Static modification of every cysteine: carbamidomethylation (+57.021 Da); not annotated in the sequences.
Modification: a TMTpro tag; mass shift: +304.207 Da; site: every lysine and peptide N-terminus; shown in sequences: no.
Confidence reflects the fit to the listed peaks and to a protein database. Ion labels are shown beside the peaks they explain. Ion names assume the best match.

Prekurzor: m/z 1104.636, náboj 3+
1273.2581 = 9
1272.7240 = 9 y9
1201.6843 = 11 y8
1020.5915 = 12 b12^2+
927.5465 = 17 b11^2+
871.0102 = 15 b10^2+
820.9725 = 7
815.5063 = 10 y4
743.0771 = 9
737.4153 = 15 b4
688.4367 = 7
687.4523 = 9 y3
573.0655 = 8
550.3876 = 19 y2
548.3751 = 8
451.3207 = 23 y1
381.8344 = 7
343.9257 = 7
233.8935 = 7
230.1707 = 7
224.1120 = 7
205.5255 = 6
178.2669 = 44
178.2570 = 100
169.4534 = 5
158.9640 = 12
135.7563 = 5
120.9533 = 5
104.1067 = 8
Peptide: FGLDLKLEDTLWAGLTDQHVK
Probability: 0.90
PTMs: only the fixed ones; Chemical formula: C134[13C]21H246N30[15N]6O42; Monoisotopic mass: 3310.8747 Da; Intensity explained: 34%; Backbone bonds with an ion: 9 of 20; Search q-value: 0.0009; Taxon: Mus musculus

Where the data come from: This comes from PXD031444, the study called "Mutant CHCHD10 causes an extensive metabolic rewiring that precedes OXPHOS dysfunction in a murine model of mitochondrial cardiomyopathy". The sample comes from Mus musculus. Sample conditions: material: heart. The proteins had been digested by trypsin. The fragmentation method was HCD, and the measurements were made on Orbitrap Fusion Lumos.